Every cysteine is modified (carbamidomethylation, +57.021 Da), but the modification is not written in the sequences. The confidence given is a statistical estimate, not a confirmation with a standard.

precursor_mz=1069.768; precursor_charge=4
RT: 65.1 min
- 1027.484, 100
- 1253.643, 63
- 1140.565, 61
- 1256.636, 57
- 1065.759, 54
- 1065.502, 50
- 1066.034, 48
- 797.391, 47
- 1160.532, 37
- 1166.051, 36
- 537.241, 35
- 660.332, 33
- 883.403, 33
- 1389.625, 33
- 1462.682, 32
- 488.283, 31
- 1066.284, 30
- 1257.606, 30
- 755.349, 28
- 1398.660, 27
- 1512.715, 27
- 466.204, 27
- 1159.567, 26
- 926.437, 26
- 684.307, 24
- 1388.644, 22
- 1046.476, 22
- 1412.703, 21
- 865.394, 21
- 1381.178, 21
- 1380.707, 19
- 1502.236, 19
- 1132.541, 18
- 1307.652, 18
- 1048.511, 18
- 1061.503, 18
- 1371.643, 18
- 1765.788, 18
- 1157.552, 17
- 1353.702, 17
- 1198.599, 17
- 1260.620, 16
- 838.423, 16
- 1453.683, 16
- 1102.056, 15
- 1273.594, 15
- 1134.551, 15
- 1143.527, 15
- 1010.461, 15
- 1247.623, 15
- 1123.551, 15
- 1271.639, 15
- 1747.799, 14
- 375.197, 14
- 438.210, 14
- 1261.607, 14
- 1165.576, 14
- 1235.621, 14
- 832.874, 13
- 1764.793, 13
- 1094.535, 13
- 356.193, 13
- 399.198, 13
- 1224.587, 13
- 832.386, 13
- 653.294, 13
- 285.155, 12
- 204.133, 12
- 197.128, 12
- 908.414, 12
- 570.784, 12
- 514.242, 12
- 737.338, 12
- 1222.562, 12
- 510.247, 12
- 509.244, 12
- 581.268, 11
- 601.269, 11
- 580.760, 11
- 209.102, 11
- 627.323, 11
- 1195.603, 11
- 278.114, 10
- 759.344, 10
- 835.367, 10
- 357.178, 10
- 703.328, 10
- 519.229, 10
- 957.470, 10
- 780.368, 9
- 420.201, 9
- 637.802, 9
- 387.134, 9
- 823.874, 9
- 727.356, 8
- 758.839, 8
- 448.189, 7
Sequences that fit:
- EGAAHAFAQYNLDQFTPVKIEGYEDQ(deam)VLITEHGDLGNGK (65%)
- none of these (35%)
Neutral mass: 4275.043 Da
Ion assignments:
ion	m/z
y2	204.133
y4	375.197
y5	488.283
y7	660.332
y8	797.391
y8(2+)	399.198
y9	926.437
y10	1027.484
y10(2+)	514.242
y11	1140.565
y11(2+)	570.784
y12	1253.643
y12(2+)	627.323
y20(2+)	1094.535
y23(2+)	1256.636
y25(2+)	1380.707
y27(2+)	1502.236
b5	466.204
b6	537.241
b7	684.307
b8	755.349
b9	883.403
b10	1046.476
b11	1160.532
b11(2+)	580.760
b12	1273.594
b13	1388.644
b14(2+)	758.839
b15(2+)	832.386
b16	1764.793
b21(2+)	1166.051
b26(2+)	1462.682
y8-NH3	780.368
y9-H2O	908.414
y10-NH3	1010.461
y11-NH3	1123.551
y12-H2O	1235.621
y23-H2O(2+)	1247.623
b5-H2O	448.189
b6-H2O	519.229
b8-H2O	737.338
b9-H2O	865.394
b15-NH3(2+)	823.874
b16-NH3	1747.799
b21-NH3(2+)	1157.552
b25-NH3(2+)	1389.625
b26-H2O(2+)	1453.683
a5	438.210
a6	509.244
a8	727.356
parent-NH3(4+)	1065.502
PV internal	197.128
AH internal	209.102
YN internal	278.114
LGN internal	285.155
LDQ internal	357.178
b14(2+) iso1	759.344
parent-NH3(4+) iso1	1065.759
b16 iso1	1765.788

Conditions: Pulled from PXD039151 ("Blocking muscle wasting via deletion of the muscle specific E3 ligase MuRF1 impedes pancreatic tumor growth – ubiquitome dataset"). The sample derives from Mus musculus. The sample: material: tibialis anterior muscle (pooled); extract: diGly (K-ε-GG) ubiquitin remnant peptide enrichment. The peptides come from proteins digested with trypsin. Spectra from Orbitrap Fusion Lumos, fragmentation method HCD.